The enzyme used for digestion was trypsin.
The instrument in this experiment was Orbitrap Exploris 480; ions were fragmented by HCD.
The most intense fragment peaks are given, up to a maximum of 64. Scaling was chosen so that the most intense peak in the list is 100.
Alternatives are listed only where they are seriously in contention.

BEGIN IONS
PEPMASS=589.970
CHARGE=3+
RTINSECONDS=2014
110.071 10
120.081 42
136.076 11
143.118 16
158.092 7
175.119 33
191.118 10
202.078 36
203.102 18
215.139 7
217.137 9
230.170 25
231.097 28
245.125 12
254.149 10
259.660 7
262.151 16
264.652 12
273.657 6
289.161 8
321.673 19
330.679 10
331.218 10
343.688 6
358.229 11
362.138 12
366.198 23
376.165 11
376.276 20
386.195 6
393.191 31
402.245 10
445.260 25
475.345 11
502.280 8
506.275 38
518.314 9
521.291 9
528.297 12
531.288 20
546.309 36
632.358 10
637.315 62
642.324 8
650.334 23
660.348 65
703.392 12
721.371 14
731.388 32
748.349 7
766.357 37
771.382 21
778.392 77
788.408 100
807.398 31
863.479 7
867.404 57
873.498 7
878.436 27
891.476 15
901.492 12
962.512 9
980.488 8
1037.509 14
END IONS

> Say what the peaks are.
  175.119 y1
  262.151 y2
  393.191 y3
  506.275 y4
  637.315 y5
  766.357 y6
  867.404 y7
  980.488 y8
  1037.509 y9
  331.218 b1
  445.260 b2
  546.309 b3
  660.348 b4
  731.388 b5
  788.408 b6
  901.492 b7
  158.092 y1-NH3
  245.125 y2-NH3
  376.165 y3-NH3
  748.349 y6-H2O
  528.297 b3-H2O
  771.382 b6-NH3
  518.314 a3
  632.358 a4
  703.392 a5
  873.498 a7
  203.102 internal TE-CO
  215.139 internal LT
  231.097 internal TE
  362.138 internal TEM
  230.170 intact tag

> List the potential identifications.
#1 [TMT6plex]-TNTNAGLTEMIMSR [99%]

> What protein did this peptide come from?
DNA-directed RNA polymerase subunit beta' (rpoC, A0A1Z3W9B4, Chryseobacterium indologenes), residues 699 to 712 (not unique: other genes encoding it, 1).

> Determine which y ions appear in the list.
y1, y2, y3, y4, y5, y6, y7, y8 and y9.